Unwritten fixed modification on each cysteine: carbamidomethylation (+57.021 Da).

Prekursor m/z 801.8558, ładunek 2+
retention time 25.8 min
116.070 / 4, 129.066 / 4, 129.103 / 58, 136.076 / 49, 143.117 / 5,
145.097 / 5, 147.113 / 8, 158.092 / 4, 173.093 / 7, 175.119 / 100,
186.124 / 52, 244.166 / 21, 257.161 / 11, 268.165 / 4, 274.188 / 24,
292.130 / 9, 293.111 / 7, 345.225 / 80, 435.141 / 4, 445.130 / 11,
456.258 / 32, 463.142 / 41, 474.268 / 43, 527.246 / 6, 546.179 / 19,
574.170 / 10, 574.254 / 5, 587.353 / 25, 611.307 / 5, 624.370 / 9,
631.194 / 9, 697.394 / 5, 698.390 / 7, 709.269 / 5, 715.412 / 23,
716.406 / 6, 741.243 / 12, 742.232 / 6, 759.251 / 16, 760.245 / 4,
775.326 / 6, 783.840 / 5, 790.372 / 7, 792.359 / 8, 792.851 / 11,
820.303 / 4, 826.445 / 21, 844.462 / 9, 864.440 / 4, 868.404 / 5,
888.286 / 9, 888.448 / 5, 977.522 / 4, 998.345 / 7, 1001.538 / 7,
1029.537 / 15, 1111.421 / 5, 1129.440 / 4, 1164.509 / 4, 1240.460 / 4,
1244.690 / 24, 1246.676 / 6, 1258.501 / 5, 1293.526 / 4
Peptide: GAYEEGQEQLEAVR with an aluminium ion in place of three protons (+23.958 Da); the site is not settled
Probability: 0.90
Not ruled out: none found
Precursor neutral mass: 1601.697 Da
Explained peaks: b2 (129.07) | Imm-Y (136.08) | y1-NH3 (158.09) | y1 (175.12) | y2-NH3 (257.16) | y2 (274.19) | b3 (292.13) | y3 (345.23) | b4 (445.13) | y4-H2O (456.26) | y4 (474.27) | a5 (546.18) | b5 (574.17) | y5 (587.35) | b6 (631.19) | y6-H2O (697.39) | y6-NH3 (698.39) | y6 (715.41) | b7-H2O (741.24) | b7-NH3 (742.23) | b7 (759.25) | prec-H2O²⁺ (792.85) | y7-H2O (826.45) | y7 (844.46) | b9-H2O (998.35) | y9 (1029.54) | b10-H2O (1111.42) | b10 (1129.44)

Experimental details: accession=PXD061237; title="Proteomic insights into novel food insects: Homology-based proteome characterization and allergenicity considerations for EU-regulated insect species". Recorded for this sample: material: dried whole insect powder. Protease used: trypsin. Measurements were performed with Q Exactive HF as the instrument.